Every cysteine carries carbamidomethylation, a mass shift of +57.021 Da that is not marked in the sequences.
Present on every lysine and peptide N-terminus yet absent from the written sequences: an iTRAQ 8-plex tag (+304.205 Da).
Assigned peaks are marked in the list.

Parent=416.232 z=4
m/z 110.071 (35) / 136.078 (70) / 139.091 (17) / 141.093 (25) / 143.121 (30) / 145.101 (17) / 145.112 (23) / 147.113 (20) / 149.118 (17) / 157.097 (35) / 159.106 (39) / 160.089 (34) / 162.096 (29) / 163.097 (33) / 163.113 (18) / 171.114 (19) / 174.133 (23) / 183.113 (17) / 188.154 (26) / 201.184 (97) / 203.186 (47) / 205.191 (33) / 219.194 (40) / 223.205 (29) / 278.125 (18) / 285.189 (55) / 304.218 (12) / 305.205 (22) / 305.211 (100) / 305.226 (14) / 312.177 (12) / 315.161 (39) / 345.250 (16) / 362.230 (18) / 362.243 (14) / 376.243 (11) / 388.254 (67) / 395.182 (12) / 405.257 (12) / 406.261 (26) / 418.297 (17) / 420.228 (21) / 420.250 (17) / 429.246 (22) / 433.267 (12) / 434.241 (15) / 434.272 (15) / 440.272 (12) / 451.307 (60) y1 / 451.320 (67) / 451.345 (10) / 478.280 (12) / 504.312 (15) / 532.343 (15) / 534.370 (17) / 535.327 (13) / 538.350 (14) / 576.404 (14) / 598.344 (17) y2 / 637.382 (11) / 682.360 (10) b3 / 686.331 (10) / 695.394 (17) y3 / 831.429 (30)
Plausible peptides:
- TFEGIDPM[Oxidation]K (high, 90%)
Molecular formula: C60[13C]14H120N16[15N]2O22S
Share of listed intensity explained: 6%
Cleavages seen: 4 of 8
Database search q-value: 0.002
Source protein: Rab GDP dissociation inhibitor (GDI2, A0ABI7Y7N5)
Position in protein: 157-165
Protein's organism: Felis catus
Measured neutral mass: 1660.899 Da

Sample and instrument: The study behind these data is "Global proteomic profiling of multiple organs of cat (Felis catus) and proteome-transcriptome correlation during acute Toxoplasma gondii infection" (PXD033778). Derived from Felis catus. Sample details: time: 7 days post-infection. Proteolytic enzyme: trypsin. Data were collected on TripleTOF 5600.